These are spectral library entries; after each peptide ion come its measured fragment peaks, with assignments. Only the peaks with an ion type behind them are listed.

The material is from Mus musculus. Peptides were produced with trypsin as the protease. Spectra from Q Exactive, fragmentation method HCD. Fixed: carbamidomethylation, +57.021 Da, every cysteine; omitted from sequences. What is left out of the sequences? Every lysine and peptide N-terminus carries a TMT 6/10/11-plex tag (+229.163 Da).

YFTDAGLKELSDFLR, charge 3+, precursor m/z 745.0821
112.087 (Intensität 4) [imm R-NH3]
120.081 (Intensität 27) [imm F]
136.076 (Intensität 12) [imm Y]
158.093 (Intensität 11) [y1-NH3+]
175.119 (Intensität 50) [y1+]
230.171 (Intensität 100) [whole tag]
271.177 (Intensität 7) [y2-NH3+]
288.203 (Intensität 15) [y2+]
365.239 (Intensität 9) [a1+]
393.234 (Intensität 25) [b1+]
418.246 (Intensität 4) [y3-NH3+]
435.272 (Intensität 59) [y3+]
487.308 (Intensität 4) [KE internal]
512.309 (Intensität 6) [a2+]
540.303 (Intensität 10) [b2+]
618.862 (Intensität 4) [y8++]
637.330 (Intensität 2) [y5+]
641.350 (Intensität 5) [b3+]
677.889 (Intensität 5) [b8++]
739.434 (Intensität 26) [y11++]
742.415 (Intensität 11) [b9++]
750.413 (Intensität 5) [y6+]
756.378 (Intensität 36) [b4+]
827.414 (Intensität 7) [b5+]
842.474 (Intensität 2) [b11++]
884.431 (Intensität 10) [b6+]
899.985 (Intensität 25) [b12++]
900.488 (Intensität 30) [b12++ iso1]
921.001 (Intensität 7) [y14++]
973.520 (Intensität 2) [b13++]
997.522 (Intensität 6) [b7+]
Probability correct: 0.99

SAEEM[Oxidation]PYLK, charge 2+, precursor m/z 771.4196
102.055 (Intensität 3) [imm E]
136.076 (Intensität 4) [imm Y]
230.171 (Intensität 100) [whole tag]
289.208 (Intensität 8) [a1+]
317.202 (Intensität 21) [b1+]
360.245 (Intensität 3) [a2+]
376.276 (Intensität 58) [y1+]
388.240 (Intensität 10) [b2+]
489.288 (Intensität 7) [a3+]
489.362 (Intensität 11) [y2+]
517.282 (Intensität 32) [b3+]
618.329 (Intensität 13) [a4+]
646.325 (Intensität 33) [b4+]
729.364 (Intensität 14) [b5-CH4SO+]
739.419 (Intensität 60) [parent-CH4SO++]
749.477 (Intensität 23) [y4+]
832.516 (Intensität 15) [y5-CH4SO+]
961.563 (Intensität 3) [y6-CH4SO+]
989.477 (Intensität 3) [b7-CH4SO+]
Probability correct: 0.99

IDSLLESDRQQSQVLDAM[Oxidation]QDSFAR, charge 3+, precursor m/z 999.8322
101.071 (Intensität 6) [imm Q]
112.087 (Intensität 7) [imm R-NH3]
120.081 (Intensität 15) [imm F]
158.092 (Intensität 10) [y1-NH3+]
175.119 (Intensität 39) [y1+]
229.130 (Intensität 8) [y2-NH3+]
230.170 (Intensität 100) [whole tag]
315.259 (Intensität 21) [a1+]
343.254 (Intensität 21) [b1+]
458.281 (Intensität 70) [b2+]
480.256 (Intensität 100) [y4+]
545.314 (Intensität 23) [b3+]
630.402 (Intensität 8) [a4+]
658.397 (Intensität 39) [b4+]
723.341 (Intensität 7) [y6+]
757.906 (Intensität 8) [b11++]
771.479 (Intensität 18) [b5+]
865.448 (Intensität 15) [b13++]
877.415 (Intensität 74) [y8-CH4SO+]
900.523 (Intensität 22) [b6+]
914.980 (Intensität 16) [b14++]
971.523 (Intensität 12) [b15++]
978.498 (Intensität 47) [parent-CH4SO+++]
978.832 (Intensität 100) [parent-CH4SO+++ iso1]
992.442 (Intensität 13) [y9-CH4SO+]
1029.038 (Intensität 37) [b16++]
1102.583 (Intensität 18) [b8+]
1105.526 (Intensität 8) [y10-CH4SO+]
Probability correct: 0.99